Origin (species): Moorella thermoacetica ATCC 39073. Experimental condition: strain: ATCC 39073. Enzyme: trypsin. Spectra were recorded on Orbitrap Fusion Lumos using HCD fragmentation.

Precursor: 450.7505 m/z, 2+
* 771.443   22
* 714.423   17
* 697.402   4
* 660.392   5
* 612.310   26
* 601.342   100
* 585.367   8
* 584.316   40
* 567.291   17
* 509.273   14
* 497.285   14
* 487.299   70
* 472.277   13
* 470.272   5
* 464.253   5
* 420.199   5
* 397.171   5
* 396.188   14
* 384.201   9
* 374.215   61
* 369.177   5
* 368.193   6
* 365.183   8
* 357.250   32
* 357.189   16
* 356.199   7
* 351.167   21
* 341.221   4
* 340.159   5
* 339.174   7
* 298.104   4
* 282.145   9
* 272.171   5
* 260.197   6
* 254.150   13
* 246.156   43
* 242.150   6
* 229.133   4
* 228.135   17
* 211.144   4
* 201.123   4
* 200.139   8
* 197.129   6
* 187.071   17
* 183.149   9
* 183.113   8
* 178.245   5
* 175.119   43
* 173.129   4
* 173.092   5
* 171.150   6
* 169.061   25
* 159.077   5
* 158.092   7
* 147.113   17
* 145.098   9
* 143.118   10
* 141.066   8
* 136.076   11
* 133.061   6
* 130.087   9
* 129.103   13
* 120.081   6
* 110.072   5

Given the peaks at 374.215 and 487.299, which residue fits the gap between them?
Gap 113.084: leucine or isoleucine (L/I), residue mass 113.084.

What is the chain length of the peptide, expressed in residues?
Number of residues: 8.

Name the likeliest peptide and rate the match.
EGLNLQAR
Confidence: high
Runners-up: none found

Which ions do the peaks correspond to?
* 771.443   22 [y_7]
* 714.423   17 [y_6]
* 697.402   4 [y_6-NH3]
* 660.392   5 [n/a]
* 612.310   26 [n/a]
* 601.342   100 [y_5]
* 585.367   8 [n/a]
* 584.316   40 [y_5-NH3]
* 567.291   17 [n/a]
* 509.273   14 [b_5-H2O]
* 497.285   14 [n/a]
* 487.299   70 [y_4]
* 472.277   13 [n/a]
* 470.272   5 [y_4-NH3]
* 464.253   5 [n/a]
* 420.199   5 [n/a]
* 397.171   5 [b_4-NH3]
* 396.188   14 [b_4-H2O]
* 384.201   9 [n/a]
* 374.215   61 [y_3]
* 369.177   5 [n/a]
* 368.193   6 [n/a]
* 365.183   8 [n/a]
* 357.250   32 [n/a]
* 357.189   16 [y_3-NH3]
* 356.199   7 [n/a]
* 351.167   21 [n/a]
* 341.221   4 [internal LNL]
* 340.159   5 [n/a]
* 339.174   7 [n/a]
* 298.104   4 [n/a]
* 282.145   9 [b_3-H2O]
* 272.171   5 [n/a]
* 260.197   6 [n/a]
* 254.150   13 [n/a]
* 246.156   43 [y_2]
* 242.150   6 [internal LQ]
* 229.133   4 [y_2-NH3]
* 228.135   17 [internal LN]
* 211.144   4 [n/a]
* 201.123   4 [n/a]
* 200.139   8 [internal LN-CO]
* 197.129   6 [n/a]
* 187.071   17 [b_2]
* 183.149   9 [n/a]
* 183.113   8 [n/a]
* 178.245   5 [n/a]
* 175.119   43 [y_1]
* 173.129   4 [n/a]
* 173.092   5 [n/a]
* 171.150   6 [n/a]
* 169.061   25 [b_2-H2O]
* 159.077   5 [a_2]
* 158.092   7 [y_1-NH3]
* 147.113   17 [n/a]
* 145.098   9 [n/a]
* 143.118   10 [n/a]
* 141.066   8 [n/a]
* 136.076   11 [n/a]
* 133.061   6 [n/a]
* 130.087   9 [n/a]
* 129.103   13 [n/a]
* 120.081   6 [n/a]
* 110.072   5 [n/a]

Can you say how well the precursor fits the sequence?
Calculation gives m/z 450.7485, hence an error of +4.4 ppm.

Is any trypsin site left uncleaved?
No missed sites.

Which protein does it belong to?
Amidohydrolase (Moth_0462, Q2RL96), residues 122 to 129 (other genes whose proteins hold it: 2).

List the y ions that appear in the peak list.
y1, y2, y3, y4, y5, y6 and y7.